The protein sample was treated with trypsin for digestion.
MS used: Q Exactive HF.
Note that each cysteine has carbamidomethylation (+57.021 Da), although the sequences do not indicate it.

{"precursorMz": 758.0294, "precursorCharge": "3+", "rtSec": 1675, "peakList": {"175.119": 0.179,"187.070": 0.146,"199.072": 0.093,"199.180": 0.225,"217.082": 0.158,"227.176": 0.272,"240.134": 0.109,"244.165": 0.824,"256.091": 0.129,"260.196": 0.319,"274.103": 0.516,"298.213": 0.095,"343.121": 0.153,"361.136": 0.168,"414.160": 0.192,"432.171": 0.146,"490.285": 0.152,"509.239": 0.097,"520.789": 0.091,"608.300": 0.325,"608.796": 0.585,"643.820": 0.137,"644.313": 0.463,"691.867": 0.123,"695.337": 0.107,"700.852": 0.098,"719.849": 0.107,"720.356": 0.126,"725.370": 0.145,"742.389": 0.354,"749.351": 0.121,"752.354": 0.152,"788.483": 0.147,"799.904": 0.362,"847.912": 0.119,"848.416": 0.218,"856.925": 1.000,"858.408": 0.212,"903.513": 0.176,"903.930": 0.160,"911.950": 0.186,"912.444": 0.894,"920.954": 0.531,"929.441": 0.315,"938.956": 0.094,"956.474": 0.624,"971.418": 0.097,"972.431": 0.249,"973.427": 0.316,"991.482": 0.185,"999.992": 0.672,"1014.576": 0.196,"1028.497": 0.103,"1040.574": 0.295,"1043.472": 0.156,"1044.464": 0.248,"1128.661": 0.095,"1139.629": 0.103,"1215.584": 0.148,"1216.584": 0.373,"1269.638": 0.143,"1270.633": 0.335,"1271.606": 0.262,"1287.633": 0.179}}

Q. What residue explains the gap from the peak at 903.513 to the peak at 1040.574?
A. Taking the difference yields 137.061, in agreement with histidine (H), residue mass 137.059.

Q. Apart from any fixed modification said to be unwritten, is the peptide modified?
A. No.

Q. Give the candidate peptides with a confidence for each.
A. SGESAQNDTNEVHDKAVTELK - 0.98

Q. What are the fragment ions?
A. y2 (260.196), y4 (490.285), y7 (788.483), y8 (903.513), y9 (1040.574), y9++ (520.789), y12++ (691.867), y13++ (742.389), y14++ (799.904), y15++ (856.925), y16++ (920.954), y17++ (956.474), y18++ (999.992), b3 (274.103), b4 (361.136), b5 (432.171), y15-H2O++ (847.912), y15-NH3++ (848.416), y16-H2O++ (911.950), y16-NH3++ (912.444), y18-NH3++ (991.482), b3-H2O (256.091), b4-H2O (343.121), b5-H2O (414.160), prec-NH3+++ (752.354), GE internal (187.070), ES-H2O internal (199.072), ES internal (217.082)